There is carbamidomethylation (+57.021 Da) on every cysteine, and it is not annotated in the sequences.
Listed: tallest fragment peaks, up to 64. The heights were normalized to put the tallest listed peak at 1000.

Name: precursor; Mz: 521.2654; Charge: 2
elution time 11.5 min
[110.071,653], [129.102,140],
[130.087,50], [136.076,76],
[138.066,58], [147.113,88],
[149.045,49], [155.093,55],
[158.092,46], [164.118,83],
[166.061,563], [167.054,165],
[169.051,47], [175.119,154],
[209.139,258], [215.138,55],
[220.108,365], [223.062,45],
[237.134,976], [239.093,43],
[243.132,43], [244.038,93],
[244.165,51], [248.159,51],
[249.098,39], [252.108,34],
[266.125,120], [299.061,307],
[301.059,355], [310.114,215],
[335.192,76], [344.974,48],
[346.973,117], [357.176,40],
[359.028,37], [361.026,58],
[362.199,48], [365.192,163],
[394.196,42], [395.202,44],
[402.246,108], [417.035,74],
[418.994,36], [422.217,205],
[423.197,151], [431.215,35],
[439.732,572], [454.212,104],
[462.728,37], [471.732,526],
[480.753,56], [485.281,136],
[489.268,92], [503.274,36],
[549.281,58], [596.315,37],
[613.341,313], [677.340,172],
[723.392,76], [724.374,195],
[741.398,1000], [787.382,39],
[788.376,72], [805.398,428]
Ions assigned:
175.12  y1 +R
402.25  y4 +GGL
549.28  y5 +M[Oxidation]
677.34  y6 +Q
805.40  y7 +Q
471.73  y8(2+) +H
237.13  b2 +VH
365.19  b3 +Q
158.09  y1-NH3
485.28  y5-CH4SO
613.34  y6-CH4SO
741.40  y7-CH4SO
788.38  y7-NH3
439.73  y8-CH4SO(2+)
209.14  a2
489.27  prec-CH4SO(2+)
110.07  imm. H
Best hit: VHQQM[Oxidation]GGLR 99%
Modified residues: oxidation on M5; Precursor mass error: -2.2 ppm; Share of listed intensity explained: 55%; Bonds covered: 6 of 8; Termini: one end was not made by the enzyme

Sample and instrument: Enzyme: trypsin. Recorded with HCD fragmentation (instrument: Q Exactive).